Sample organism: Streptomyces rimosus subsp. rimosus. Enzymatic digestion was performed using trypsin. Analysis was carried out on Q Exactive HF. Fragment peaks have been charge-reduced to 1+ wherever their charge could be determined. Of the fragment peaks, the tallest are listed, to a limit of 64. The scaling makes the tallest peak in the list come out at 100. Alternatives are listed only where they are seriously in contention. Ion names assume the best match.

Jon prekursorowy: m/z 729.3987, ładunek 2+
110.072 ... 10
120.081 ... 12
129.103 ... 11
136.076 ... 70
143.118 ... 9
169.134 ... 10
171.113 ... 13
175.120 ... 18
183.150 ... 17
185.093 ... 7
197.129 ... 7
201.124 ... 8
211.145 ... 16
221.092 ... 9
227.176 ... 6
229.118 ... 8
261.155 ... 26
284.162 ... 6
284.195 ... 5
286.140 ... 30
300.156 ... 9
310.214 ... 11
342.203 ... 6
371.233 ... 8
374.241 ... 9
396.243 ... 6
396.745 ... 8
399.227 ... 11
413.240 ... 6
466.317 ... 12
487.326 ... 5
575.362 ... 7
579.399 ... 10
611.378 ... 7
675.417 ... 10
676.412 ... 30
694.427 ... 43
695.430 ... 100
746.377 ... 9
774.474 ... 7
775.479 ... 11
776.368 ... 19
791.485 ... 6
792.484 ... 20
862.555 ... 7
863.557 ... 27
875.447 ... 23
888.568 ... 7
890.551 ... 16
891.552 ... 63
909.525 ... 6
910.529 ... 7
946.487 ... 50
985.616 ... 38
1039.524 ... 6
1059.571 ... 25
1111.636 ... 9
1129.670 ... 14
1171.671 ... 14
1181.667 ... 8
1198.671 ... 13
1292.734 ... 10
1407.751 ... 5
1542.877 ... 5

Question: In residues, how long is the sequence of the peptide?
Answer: The peptide has 13 residues.

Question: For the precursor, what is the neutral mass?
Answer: A neutral mass of 1456.783 Da follows from (m/z − 1.00728) × 2.

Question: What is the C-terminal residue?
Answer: Residue: arginine (R).

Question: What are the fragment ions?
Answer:
- y8, 946.487
- b3, 286.140
- y9, 1059.571
- y7, 875.447
- y1, 175.120
- b2, 171.113
- b4, 399.227
- a2, 143.118
- a4, 371.233

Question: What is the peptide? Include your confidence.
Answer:
  VADLLAVTEELER (99%)

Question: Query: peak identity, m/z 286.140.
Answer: m/z 286.140 represents b3, namely the first 3 residues (VAD), charge 1+.

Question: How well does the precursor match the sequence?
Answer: Theoretical m/z 729.3959; mass error +3.8 ppm.

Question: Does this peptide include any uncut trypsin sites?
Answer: Missed cleavages: none.